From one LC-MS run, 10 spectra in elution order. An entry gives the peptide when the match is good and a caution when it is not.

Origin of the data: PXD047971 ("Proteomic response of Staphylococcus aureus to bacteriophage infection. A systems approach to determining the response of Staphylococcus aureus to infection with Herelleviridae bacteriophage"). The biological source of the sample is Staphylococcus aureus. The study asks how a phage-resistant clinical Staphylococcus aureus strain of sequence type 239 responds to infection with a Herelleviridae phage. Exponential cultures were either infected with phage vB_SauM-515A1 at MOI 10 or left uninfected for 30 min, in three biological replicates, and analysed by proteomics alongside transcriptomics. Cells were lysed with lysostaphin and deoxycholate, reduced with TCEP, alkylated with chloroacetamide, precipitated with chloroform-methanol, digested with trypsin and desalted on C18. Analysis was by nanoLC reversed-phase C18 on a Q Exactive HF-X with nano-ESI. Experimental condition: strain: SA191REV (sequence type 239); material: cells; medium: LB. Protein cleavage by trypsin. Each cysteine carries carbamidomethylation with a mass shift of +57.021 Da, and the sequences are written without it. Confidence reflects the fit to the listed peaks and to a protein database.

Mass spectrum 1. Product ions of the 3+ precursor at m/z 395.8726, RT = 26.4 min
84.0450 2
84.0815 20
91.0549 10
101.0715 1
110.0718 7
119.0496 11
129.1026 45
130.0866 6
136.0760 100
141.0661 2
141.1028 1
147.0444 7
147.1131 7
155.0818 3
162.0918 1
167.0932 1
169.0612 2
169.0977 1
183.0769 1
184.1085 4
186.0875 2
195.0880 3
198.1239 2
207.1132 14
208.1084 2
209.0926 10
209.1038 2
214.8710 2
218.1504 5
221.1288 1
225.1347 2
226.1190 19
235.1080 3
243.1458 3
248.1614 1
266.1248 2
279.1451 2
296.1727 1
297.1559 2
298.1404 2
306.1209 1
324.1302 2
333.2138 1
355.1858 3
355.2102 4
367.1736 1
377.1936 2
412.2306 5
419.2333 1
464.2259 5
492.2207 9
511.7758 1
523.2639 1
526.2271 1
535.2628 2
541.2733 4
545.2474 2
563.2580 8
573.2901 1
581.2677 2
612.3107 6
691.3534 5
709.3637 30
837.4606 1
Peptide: YANKPAEGHAK
Assignment confidence: near certain, 99%
Organism: Staphylococcus aureus
Assigned peaks:
84.0450 E-H2O immonium
84.0815 K-NH3 immonium
110.0718 H immonium
129.1026 y1-H2O
130.0866 y1-NH3
136.0760 Y immonium
141.1028 int(PA-CO)
147.1131 y1
167.0932 int(GH-CO)
169.0977 int(PA)
186.0875 int(AN)
195.0880 int(GH)
207.1132 a2
209.1038 int(HA)
218.1504 y2
235.1080 b2
243.1458 int(NK)
266.1248 int(GHA)
298.1404 int(PAE)
306.1209 int(EGH-H2O)
324.1302 int(EGH)
355.1858 y7++
355.2102 y3
412.2306 y4
419.2333 y8++
492.2207 int(PAEGH)
511.7758 y10++
523.2639 y5-H2O
541.2733 y5
563.2580 int(PAEGHA)
612.3107 y6
691.3534 y7-H2O
709.3637 y7
837.4606 y8

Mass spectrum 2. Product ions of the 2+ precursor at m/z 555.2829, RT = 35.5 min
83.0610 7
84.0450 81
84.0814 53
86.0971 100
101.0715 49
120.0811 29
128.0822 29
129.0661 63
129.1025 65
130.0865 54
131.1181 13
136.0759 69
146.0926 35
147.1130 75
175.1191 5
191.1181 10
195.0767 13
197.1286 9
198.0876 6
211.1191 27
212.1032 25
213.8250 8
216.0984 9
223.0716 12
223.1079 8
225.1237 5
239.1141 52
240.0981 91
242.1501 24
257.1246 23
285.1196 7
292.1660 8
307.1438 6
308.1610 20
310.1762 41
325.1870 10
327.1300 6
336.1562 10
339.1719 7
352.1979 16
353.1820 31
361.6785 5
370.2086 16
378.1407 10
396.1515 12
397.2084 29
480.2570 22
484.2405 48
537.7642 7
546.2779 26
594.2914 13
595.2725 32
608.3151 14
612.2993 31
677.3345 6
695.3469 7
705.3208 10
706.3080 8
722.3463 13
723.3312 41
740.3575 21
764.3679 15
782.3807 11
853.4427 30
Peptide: QQLQQSSYK
Assignment confidence: near certain, 99%
Assigned peaks:
84.0450 Q-NH3 immonium
84.0814 K-NH3 immonium
86.0971 L/I immonium
101.0715 a1
129.1025 y1-H2O
130.0865 y1-NH3
136.0759 Y immonium
147.1130 y1
198.0876 int(QS-H2O)
216.0984 int(QS)
239.1141 b2-H2O
240.0981 b2-NH3
242.1501 int(QL)
257.1246 b2
292.1660 y2-H2O
310.1762 y2
352.1979 b3-H2O
353.1820 b3-NH3
361.6785 y6-H2O++
370.2086 b3
397.2084 y3
480.2570 b4-H2O
484.2405 y4
546.2779 parent-H2O++
594.2914 y5-H2O
595.2725 y5-NH3
608.3151 b5-H2O
612.2993 y5
695.3469 b6-H2O
722.3463 y6-H2O
723.3312 y6-NH3
740.3575 y6
782.3807 b7-H2O
853.4427 y7

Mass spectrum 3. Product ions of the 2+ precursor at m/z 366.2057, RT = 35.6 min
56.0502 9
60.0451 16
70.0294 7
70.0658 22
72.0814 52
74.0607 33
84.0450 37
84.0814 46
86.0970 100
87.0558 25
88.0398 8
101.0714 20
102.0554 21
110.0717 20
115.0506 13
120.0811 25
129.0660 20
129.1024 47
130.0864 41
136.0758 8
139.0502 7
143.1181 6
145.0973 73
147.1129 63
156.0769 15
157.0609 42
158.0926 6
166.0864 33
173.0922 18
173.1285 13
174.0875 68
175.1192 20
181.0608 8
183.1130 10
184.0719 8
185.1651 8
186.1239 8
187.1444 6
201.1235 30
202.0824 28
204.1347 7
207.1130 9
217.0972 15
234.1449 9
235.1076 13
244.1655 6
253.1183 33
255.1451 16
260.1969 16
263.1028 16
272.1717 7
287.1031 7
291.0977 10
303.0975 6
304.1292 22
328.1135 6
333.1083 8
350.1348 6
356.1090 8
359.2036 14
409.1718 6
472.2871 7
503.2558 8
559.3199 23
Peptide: TASLSPR
Assignment confidence: near certain, 98%
Assigned peaks:
60.0451 S immonium
70.0658 P immonium
74.0607 a1
86.0970 L/I immonium
145.0973 a2
158.0926 y1-NH3
173.0922 b2
175.1192 y1
255.1451 y2-NH3
272.1717 y2
359.2036 y3
472.2871 y4
559.3199 y5

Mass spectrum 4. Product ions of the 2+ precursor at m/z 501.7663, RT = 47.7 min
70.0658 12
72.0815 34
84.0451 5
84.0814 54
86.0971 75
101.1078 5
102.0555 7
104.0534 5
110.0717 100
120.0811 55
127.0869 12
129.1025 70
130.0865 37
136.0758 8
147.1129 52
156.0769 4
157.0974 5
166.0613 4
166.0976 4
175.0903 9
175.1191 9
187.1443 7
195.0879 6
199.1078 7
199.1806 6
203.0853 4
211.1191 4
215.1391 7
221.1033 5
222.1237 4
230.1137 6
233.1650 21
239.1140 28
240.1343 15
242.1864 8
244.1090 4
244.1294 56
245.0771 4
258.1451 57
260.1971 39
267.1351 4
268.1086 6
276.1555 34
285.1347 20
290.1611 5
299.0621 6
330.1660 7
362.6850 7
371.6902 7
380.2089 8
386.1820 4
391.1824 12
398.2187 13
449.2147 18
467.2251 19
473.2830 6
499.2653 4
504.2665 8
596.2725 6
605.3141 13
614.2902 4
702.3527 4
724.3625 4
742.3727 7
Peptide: LFHTLDEK
Assignment confidence: near certain, 99%
Assigned peaks:
84.0451 E-H2O immonium
84.0814 K-NH3 immonium
86.0971 L/I immonium
101.1078 K immonium
102.0555 E immonium
110.0717 H immonium
120.0811 F immonium
129.1025 y1-H2O
130.0865 y1-NH3
147.1129 y1
187.1443 int(TL-CO)
211.1191 int(HT-CO)
215.1391 int(TL)
221.1033 int(HT-H2O)
233.1650 a2
239.1140 int(HT)
245.0771 int(DE)
258.1451 y2-H2O
276.1555 y2
285.1347 int(FH)
330.1660 int(TLD)
362.6850 y6-H2O++
371.6902 y6++
380.2089 b3-H2O
386.1820 int(FHT)
391.1824 y3
398.2187 b3
467.2251 int(HTLD)
499.2653 b4
504.2665 y4
605.3141 y5
724.3625 y6-H2O
742.3727 y6

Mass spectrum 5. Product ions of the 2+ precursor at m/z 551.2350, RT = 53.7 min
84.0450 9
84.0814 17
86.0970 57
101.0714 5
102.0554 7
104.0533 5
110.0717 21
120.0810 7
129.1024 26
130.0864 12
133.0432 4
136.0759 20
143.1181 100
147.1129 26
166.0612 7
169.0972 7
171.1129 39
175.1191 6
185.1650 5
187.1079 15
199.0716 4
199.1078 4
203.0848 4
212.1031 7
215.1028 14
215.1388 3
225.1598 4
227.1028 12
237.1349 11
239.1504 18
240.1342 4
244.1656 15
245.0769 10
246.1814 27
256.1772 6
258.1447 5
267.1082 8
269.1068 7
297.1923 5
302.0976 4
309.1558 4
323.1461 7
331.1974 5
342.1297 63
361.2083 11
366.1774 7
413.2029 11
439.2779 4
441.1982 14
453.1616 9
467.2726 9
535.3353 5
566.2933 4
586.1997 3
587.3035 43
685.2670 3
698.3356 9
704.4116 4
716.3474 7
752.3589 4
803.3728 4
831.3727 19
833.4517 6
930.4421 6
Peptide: MDYM(ox)DVSPK
Assignment confidence: likely, 80%
Could also be: M(ox)DYMDVSPK, long shot, 10%
Same sequence; the site is what is uncertain.
Organism: Staphylococcus aureus
Assigned peaks (best match):
84.0814 K-NH3 immonium
104.0533 M immonium
129.1024 y1-H2O
130.0864 y1-NH3
136.0759 Y immonium
147.1129 y1
244.1656 y2
331.1974 y3
Probable co-eluting peptide: GLVDEPEDVK (2+, m/z 550.78): b2 171.1129, y2 246.1814, y3 361.2083, y5 587.3035, y6 716.3474, y7 831.3727, y8 930.4421

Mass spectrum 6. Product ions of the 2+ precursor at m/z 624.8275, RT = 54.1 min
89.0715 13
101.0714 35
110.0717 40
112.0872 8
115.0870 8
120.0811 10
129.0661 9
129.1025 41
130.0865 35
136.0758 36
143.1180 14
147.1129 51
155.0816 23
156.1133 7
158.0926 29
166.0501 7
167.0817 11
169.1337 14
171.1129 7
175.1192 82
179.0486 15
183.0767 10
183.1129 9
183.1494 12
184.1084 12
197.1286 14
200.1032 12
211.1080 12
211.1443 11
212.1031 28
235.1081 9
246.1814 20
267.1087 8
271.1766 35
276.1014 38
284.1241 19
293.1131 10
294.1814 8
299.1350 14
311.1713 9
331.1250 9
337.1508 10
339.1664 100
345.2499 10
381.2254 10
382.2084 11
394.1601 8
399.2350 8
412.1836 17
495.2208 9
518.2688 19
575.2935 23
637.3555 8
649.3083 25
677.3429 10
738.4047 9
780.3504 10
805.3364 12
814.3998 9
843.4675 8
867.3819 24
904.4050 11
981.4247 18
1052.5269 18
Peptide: VPGEQTYEVVK
Assignment confidence: near certain, 99%
Assigned peaks:
101.0714 Q immonium
129.1025 y1-H2O
130.0865 y1-NH3
136.0758 Y immonium
147.1129 y1
169.1337 a2
197.1286 b2
246.1814 y2
284.1241 int(PGE)
345.2499 y3
394.1601 int(TYE)
412.1836 int(PGEQ)
575.2935 y10++
637.3555 y5
738.4047 y6
904.4050 b8
1052.5269 y9

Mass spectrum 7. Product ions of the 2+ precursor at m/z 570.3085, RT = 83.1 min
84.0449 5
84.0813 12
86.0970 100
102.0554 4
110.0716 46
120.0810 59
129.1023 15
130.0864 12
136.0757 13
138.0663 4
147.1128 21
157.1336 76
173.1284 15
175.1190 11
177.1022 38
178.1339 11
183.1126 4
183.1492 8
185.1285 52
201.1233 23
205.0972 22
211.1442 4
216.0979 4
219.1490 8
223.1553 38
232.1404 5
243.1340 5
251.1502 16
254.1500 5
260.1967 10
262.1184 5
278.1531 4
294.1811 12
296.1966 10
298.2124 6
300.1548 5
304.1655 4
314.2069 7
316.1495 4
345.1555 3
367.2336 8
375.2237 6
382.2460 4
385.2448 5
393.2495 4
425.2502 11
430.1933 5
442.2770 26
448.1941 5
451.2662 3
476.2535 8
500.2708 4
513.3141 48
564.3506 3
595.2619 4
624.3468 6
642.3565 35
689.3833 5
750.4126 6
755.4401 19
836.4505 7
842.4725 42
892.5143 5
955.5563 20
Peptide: GFVFNTVDIK
Assignment confidence: near certain, 99%
Assigned peaks:
84.0813 K-NH3 immonium
86.0970 L/I immonium
120.0810 F immonium
129.1023 y1-H2O
130.0864 y1-NH3
147.1128 y1
177.1022 a2
205.0972 b2
260.1967 y2
304.1655 b3
316.1495 int(TVD)
375.2237 y3
430.1933 int(NTVD)
689.3833 y6
836.4505 y7
Probable co-eluting peptide: AILSLEAPIGR (2+, m/z 570.34): y1 175.1190, b2 185.1285, y2 232.1404, b3 298.2124, b4 385.2448, y4 442.2770, y5 513.3141, y6 642.3565, y7 755.4401, y8 842.4725, y9 955.5563

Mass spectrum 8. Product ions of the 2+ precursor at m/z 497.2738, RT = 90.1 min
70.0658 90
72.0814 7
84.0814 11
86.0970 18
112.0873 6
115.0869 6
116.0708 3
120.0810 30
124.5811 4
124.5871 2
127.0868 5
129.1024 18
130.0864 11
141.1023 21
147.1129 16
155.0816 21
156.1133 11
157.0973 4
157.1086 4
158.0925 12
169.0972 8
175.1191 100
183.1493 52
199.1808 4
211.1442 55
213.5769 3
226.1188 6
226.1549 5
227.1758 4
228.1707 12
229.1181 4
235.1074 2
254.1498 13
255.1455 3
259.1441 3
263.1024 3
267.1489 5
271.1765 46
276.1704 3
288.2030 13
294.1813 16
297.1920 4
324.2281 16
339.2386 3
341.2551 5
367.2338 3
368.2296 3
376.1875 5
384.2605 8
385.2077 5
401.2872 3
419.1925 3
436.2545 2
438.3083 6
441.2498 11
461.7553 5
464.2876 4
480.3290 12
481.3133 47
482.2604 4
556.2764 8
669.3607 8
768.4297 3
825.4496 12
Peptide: APGVIDFFK
Assignment confidence: near certain, 98%
Assigned peaks:
70.0658 P immonium
72.0814 V immonium
84.0814 K-NH3 immonium
86.0970 L/I immonium
120.0810 F immonium
129.1024 y1-H2O
130.0864 y1-NH3
141.1023 a2
147.1129 y1
169.0972 b2
226.1188 b3
254.1498 int(PGV)
276.1704 y2-H2O
294.1813 y2
367.2338 int(PGVI)
376.1875 int(IDF)
385.2077 int(GVID)
441.2498 y3
461.7553 y8++
482.2604 int(PGVID)
556.2764 y4
669.3607 y5
768.4297 y6
825.4496 y7

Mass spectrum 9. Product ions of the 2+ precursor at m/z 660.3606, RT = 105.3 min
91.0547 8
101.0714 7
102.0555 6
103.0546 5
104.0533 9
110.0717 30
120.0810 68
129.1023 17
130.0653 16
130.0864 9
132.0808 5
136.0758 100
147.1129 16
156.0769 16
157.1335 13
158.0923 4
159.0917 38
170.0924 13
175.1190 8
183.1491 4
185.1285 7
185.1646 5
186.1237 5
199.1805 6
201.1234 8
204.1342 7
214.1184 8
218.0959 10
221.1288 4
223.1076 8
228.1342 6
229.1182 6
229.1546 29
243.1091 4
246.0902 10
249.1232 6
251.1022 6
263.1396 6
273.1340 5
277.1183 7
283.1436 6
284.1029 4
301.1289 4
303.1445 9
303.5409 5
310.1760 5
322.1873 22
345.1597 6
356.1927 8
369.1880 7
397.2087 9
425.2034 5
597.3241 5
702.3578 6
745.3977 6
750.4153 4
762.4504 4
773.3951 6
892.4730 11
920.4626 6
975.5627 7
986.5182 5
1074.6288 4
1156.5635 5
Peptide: NMVNVILVDFR
Assignment confidence: near certain, 99%
Assigned peaks:
104.0533 M immonium
120.0810 F immonium
158.0923 y1-NH3
175.1190 y1
218.0959 a2
246.0902 b2
322.1873 y2
345.1597 b3
762.4504 y6
975.5627 y8
1074.6288 y9

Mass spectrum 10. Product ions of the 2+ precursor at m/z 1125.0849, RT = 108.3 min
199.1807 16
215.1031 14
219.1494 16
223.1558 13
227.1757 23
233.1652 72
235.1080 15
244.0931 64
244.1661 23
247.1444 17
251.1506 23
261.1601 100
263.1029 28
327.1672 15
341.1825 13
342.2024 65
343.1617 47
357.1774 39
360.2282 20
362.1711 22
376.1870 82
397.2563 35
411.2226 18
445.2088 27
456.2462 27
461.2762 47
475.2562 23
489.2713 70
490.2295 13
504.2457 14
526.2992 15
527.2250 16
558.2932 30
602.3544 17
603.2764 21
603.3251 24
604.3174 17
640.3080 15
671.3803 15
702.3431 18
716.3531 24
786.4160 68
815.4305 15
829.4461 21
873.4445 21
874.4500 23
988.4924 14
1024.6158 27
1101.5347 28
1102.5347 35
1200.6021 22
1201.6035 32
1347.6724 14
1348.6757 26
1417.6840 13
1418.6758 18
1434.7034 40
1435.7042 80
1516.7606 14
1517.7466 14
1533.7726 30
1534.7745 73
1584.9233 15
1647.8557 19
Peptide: LFVDQIVSFVNNSPYEHLK
Assignment confidence: near certain, 99%
Assigned peaks:
233.1652 a2
261.1601 b2
343.1617 int(VDQ)
357.1774 int(DQI)
360.2282 b3
362.1711 int(FVD)
397.2563 y3
456.2462 int(VDQI)
475.2562 b4
490.2295 int(FVDQ)
526.2992 y4
527.2250 int(PYEH)
640.3080 int(PYEHL)
786.4160 y6
873.4445 y7
874.4500 y7 13C
1101.5347 y9
1102.5347 y9 13C
1200.6021 y10
1201.6035 y10 13C
1347.6724 y11
1417.6840 y12-NH3
1418.6758 y12-NH3 13C
1434.7034 y12
1533.7726 y13